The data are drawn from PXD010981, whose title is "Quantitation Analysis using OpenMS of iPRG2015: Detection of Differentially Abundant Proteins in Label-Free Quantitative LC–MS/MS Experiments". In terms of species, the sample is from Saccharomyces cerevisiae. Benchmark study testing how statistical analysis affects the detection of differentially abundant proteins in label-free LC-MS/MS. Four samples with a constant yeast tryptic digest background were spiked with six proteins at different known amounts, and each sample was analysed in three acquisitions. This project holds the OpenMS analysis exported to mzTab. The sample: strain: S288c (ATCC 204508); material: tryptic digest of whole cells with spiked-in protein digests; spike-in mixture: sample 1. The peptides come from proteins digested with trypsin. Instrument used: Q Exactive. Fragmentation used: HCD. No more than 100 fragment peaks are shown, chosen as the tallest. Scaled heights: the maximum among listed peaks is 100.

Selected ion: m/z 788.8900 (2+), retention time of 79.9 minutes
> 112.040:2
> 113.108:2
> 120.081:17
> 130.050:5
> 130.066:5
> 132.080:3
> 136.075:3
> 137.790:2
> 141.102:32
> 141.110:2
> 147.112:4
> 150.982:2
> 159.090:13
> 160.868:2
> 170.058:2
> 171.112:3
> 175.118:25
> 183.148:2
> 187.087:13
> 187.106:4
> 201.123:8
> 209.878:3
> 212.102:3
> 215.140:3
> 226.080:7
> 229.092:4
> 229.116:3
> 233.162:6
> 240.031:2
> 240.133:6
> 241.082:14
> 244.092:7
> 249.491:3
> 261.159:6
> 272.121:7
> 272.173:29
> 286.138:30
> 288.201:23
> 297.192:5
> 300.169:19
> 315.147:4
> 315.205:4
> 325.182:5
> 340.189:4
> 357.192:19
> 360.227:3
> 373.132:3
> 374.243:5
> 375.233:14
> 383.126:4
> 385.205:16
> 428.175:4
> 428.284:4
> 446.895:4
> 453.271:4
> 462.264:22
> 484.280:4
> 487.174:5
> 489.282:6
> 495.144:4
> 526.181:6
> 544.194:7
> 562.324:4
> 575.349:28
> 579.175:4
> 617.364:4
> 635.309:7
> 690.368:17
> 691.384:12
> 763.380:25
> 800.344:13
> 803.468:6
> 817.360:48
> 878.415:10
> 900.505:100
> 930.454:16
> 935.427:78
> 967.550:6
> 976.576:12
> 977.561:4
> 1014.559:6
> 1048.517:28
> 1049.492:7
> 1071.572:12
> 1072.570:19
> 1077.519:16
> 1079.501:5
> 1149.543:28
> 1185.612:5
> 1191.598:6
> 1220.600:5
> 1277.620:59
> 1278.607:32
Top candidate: LWGATIGDQSMELR
How sure: almost certain, 99%
Molecular formula: C68H109N19O22S | Precursor error: -3.9 ppm | Backbone bonds with an ion: 10 of 13 | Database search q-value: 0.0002 | Source protein: Glucan endo-1,3-beta-D-glucosidase 1 (DSE4, P53753) | Protein positions: 956-969 | Species: Saccharomyces cerevisiae | Measured neutral mass: 1575.765 Da | Order taken from the database: L1-W2, S10-E12
Peak identities: 935.427 y8, 1277.620 y12, 286.138 int IGD, 272.173 a2, 1048.517 y9, 1149.543 y10, 175.118 y1, 763.380 y6, 288.201 y2, 300.169 b2, 357.192 b3, 159.090 imm(W), 878.415 y7, 635.309 y5, 1220.600 y11, 315.147 int WGA